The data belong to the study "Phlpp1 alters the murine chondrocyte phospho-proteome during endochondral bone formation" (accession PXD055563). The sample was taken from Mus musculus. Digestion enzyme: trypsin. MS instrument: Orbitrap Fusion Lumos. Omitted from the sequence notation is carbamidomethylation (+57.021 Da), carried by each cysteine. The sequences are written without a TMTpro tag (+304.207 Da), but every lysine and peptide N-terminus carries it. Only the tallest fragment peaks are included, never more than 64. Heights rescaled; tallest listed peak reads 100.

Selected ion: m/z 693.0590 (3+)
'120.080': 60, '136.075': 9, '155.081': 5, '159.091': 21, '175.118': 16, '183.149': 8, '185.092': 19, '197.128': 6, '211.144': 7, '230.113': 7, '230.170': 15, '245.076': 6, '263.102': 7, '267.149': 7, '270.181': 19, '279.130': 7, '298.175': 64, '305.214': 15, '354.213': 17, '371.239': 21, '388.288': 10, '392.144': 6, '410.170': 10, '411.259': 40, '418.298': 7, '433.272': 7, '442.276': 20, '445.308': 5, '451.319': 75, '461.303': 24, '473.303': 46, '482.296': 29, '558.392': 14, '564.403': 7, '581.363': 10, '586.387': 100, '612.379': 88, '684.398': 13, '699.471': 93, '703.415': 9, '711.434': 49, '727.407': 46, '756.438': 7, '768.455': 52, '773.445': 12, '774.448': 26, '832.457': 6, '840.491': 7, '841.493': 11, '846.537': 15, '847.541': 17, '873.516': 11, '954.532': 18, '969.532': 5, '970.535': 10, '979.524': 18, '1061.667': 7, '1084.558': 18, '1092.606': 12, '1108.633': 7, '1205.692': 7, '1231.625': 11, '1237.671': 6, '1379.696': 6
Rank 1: PAIIFFDEIDGLAPVR
Confidence in the match: almost certain
Molecular formula: C92[13C]7H154N20[15N]2O26
Matched intensity: 48%
Bonds covered: 12 of 15
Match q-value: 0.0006
Protein: ATPase family AAA domain-containing protein 2 (Atad2, Q8CDM1)
Organism: Mus musculus
Peak annotations: {"y1": 175.118, "y3": 371.239, "y4": 442.276, "y6": 612.379, "y7": 727.407, "y8": 840.491, "y9": 969.532, "y10": 1084.558, "y11": 1231.625, "b2": 473.303, "b3": 586.387, "b4": 699.471, "b5": 846.537, "b7": 1108.633, "b8": 1237.671, "y3-NH3": 354.213, "a2": 445.308, "a3": 558.392, "internal PV": 197.128, "internal DE": 245.076, "internal FD": 263.102, "internal FDE": 392.144, "internal FFD": 410.170, "Imm-F": 120.080, "intact tag": 305.214}